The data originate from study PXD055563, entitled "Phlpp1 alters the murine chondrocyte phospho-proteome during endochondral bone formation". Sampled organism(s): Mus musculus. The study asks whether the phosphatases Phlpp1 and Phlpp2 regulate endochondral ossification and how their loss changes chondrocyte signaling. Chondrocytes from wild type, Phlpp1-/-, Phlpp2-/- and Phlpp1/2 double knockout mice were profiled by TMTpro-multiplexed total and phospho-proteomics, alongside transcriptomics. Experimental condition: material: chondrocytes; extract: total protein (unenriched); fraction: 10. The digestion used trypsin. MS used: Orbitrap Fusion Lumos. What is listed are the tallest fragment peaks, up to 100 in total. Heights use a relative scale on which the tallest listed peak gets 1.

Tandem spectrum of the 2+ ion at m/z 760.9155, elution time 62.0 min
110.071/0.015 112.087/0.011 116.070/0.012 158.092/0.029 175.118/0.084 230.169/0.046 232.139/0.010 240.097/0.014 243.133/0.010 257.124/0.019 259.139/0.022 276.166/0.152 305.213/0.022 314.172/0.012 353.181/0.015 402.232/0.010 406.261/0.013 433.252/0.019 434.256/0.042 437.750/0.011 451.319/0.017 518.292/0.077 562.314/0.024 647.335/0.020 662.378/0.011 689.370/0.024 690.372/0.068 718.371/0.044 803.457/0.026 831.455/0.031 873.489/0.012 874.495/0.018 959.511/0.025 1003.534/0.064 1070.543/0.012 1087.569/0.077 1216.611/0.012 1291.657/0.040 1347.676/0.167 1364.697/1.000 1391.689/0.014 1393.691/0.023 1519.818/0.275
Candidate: (+304.21)-EQQLAEIETR, probability 0.99
Formula: C58[13C]7H110N16[15N]2O23
Calculated monoisotopic mass: 1519.8167 Da
Intensity explained: 33%
Bond coverage: 8 of 9
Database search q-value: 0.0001
Taxon: Mus musculus
Neutral mass: 1519.816 Da
Ion assignments:
- R-NH3 immonium, 112.087
- y1-NH3, 158.092
- y1, 175.118
- y2-NH3, 259.139
- y2, 276.166
- intact tag, 305.213
- internal-LAE, 314.172
- a1, 406.261
- b1, 434.256
- y4, 518.292
- b2, 562.314
- y5, 647.335
- a3, 662.378
- b3, 690.372
- y6, 718.371
- b4, 803.457
- y7, 831.455
- b5, 874.495
- y8, 959.511
- b6, 1003.534
- y9-NH3, 1070.543
- y9, 1087.569